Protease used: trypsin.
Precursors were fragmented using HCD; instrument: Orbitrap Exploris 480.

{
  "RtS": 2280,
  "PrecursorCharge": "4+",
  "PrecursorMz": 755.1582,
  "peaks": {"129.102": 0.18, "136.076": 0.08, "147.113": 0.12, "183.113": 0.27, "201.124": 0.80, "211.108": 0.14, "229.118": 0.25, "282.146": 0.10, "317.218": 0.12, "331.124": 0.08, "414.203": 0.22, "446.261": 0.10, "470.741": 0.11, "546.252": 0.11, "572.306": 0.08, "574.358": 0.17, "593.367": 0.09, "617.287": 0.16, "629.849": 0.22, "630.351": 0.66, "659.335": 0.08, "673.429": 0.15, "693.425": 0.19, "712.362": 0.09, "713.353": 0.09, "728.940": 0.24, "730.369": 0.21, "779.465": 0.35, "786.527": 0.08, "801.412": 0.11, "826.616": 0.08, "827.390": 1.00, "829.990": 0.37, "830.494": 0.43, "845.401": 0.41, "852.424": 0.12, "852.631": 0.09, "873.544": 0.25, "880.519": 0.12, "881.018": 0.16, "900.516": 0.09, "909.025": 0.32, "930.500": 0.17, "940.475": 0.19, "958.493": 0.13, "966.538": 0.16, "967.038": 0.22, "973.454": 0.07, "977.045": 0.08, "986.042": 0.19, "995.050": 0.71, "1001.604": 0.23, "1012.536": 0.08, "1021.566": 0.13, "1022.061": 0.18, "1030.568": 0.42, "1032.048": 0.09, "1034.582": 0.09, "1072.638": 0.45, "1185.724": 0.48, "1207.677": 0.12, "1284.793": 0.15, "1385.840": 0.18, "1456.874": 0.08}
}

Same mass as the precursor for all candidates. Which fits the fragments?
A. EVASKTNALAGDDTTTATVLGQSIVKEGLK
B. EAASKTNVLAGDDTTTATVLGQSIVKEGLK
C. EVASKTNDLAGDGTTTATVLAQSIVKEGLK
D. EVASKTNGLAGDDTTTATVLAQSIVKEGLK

Candidate C.

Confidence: firm
Ions assigned:
  147.11 y1
  317.22 y3
  446.26 y4
  574.36 y5
  673.43 y6
  873.54 y8
  1001.60 y9
  1072.64 y10
  1185.72 y11
  593.37 y11(2+)
  1284.79 y12
  1385.84 y13
  693.43 y13(2+)
  1456.87 y14
  728.94 y14(2+)
  779.47 y15(2+)
  829.99 y16(2+)
  880.52 y17(2+)
  909.03 y18(2+)
  966.54 y19(2+)
  995.05 y20(2+)
  1030.57 y21(2+)
  930.50 y28(3+)
  229.12 b2
  730.37 b7
  845.40 b8
  958.49 b9
  129.10 y1-H2O
  900.52 y18-NH3(2+)
  986.04 y20-H2O(2+)
  1021.57 y21-H2O(2+)
  1022.06 y21-NH3(2+)
  211.11 b2-H2O
  282.15 b3-H2O
  712.36 b7-H2O
  713.35 b7-NH3
  827.39 b8-H2O
  414.20 b8-H2O(2+)
  940.48 b9-H2O
  470.74 b9-H2O(2+)
  201.12 a2
  331.12 internal TND
  830.49 y16(2+) 13C
  881.02 y17(2+) 13C
  967.04 y19(2+) 13C